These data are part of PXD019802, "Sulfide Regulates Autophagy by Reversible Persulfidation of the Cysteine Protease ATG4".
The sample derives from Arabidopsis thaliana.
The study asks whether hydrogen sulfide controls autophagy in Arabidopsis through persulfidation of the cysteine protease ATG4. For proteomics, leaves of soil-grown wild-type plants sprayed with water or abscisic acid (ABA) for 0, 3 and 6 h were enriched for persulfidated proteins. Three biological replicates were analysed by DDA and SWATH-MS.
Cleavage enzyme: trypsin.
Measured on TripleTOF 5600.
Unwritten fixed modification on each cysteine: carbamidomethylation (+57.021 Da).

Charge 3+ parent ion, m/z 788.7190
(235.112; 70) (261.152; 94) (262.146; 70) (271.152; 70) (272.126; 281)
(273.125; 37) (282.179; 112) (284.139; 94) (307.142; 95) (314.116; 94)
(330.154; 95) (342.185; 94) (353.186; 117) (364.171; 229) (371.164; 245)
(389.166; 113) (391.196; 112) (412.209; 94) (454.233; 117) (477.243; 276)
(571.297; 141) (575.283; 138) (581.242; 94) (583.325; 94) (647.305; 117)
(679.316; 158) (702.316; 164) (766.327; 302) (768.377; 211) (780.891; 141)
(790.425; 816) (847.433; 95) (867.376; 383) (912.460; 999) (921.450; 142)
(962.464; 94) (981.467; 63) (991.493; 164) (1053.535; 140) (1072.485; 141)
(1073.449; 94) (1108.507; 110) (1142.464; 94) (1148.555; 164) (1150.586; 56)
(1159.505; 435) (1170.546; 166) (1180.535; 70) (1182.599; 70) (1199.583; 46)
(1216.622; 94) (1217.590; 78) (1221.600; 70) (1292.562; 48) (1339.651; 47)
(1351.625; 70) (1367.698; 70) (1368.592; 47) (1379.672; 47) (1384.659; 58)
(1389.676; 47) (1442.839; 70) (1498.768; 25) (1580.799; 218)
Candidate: ELQEFKPASDAPAITSSDLGCK (prob. 90%)
Theoretical neutral mass: 2363.1315 Da
Bond coverage: 9 of 21
Measured neutral mass: 2363.135 Da
Peak labels: y8 (867.38), y7 (766.33), y4 (477.24), y3 (364.17), b15-H2O (1580.80), y14-H2O²⁺ (702.32), y11 (1148.56), y6 (679.32), b3-H2O (353.19), b5 (647.31), internal PAI (282.18), y2 (307.14), y9-H2O (962.46), b13 (1384.66)